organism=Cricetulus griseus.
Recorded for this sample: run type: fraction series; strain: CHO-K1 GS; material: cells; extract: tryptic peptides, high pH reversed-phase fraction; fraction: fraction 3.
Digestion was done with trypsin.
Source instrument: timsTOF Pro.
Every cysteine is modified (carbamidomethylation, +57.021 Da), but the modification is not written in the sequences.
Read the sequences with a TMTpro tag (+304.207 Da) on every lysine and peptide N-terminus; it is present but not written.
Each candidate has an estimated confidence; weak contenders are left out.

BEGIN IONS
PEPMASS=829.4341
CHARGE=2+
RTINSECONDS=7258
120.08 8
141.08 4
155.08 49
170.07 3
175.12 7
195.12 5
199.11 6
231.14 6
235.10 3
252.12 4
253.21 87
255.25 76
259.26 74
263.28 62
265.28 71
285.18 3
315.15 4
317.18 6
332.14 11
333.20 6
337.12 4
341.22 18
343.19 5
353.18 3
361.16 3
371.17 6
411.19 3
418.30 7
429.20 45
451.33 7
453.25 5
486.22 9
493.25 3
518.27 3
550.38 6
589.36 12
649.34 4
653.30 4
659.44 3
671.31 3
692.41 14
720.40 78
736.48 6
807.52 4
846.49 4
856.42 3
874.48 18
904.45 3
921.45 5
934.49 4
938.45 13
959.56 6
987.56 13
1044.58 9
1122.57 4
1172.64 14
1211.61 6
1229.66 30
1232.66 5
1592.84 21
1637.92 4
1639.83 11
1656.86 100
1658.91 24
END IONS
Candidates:
  LGGGMPGLGQGPPTD (prob. 99%)
Modifications: only the fixed ones
Chemical formula: C65[13C]7H117N17[15N]2O23S
Theoretical neutral mass: 1656.8466 Da
Share of listed intensity explained: 28%
Order not shown by the fragments: P6-G7, P13-D15
Ions assigned: y3 at 332.14 | int(GPPT) at 353.18 | y4-H2O at 411.19 | b1 at 418.30 | y4 at 429.20 | int(PGLGQ) at 453.25 | y5 at 486.22 | b4 at 589.36 | a5 at 692.41 | b5 at 720.40 | a7 at 846.49 | b7 at 874.48 | y10 at 938.45 | a8 at 959.56 | b8 at 987.56 | b9 at 1044.58 | b10 at 1172.64 | b11 at 1229.66